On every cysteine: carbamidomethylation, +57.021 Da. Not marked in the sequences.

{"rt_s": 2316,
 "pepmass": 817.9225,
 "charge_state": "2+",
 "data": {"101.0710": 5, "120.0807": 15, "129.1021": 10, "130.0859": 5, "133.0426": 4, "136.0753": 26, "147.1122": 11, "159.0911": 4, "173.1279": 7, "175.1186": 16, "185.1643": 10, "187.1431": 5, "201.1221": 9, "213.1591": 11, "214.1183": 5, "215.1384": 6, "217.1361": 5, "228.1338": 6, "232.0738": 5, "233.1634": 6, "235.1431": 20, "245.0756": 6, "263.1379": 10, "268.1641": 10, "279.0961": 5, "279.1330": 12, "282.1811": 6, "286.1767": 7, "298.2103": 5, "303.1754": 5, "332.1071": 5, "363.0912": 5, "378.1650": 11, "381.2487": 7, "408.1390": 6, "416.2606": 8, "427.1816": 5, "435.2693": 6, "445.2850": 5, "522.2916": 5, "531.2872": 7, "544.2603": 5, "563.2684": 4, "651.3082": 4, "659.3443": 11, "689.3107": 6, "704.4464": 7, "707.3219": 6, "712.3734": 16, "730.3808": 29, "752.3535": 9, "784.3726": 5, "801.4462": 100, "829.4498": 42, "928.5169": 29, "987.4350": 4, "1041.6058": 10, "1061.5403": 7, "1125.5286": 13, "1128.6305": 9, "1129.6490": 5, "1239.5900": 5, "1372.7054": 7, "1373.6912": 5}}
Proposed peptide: VYDESLVVAQDLQR
Est. probability: 0.99
Molecular formula: C71H115N19O25
Calculated monoisotopic mass: 1633.8312 Da
Explained intensity: 50%
Bonds covered: 12 of 13
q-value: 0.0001
Measured neutral mass: 1633.830 Da
Ion assignments: 829.4498 y7, 730.3808 y6, 928.5169 y8, 136.0753 Imm-Y, 235.1431 a2, 175.1186 y1, 712.3734 y6-H2O, 659.3443 y5, 213.1591 LV internal, 378.1650 b3, 185.1643 LV-CO internal, 1041.6058 y9, 263.1379 b2, 1128.6305 y10, 201.1221 SL internal, 416.2606 y3, 1372.7054 y12, 173.1279 SL-CO internal, 531.2872 y4, 408.1390 YDE internal, 689.3107 b6-H2O, 245.0756 DE internal, 707.3219 b6, 332.1071 DES internal, 101.0710 Imm-Q, 279.0961 YD internal, 303.1754 y2

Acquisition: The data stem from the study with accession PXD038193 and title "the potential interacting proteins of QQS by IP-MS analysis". The sample was prepared from Arabidopsis thaliana. Conditions of this sample: material: anthers; time: flower stage 12-15; genotype: QQS overexpression (35S:QQS-Flag); extract: anti-FLAG immunoprecipitation. For digestion, trypsin was used. Tandem mass spectra were obtained on LTQ by means of HCD fragmentation.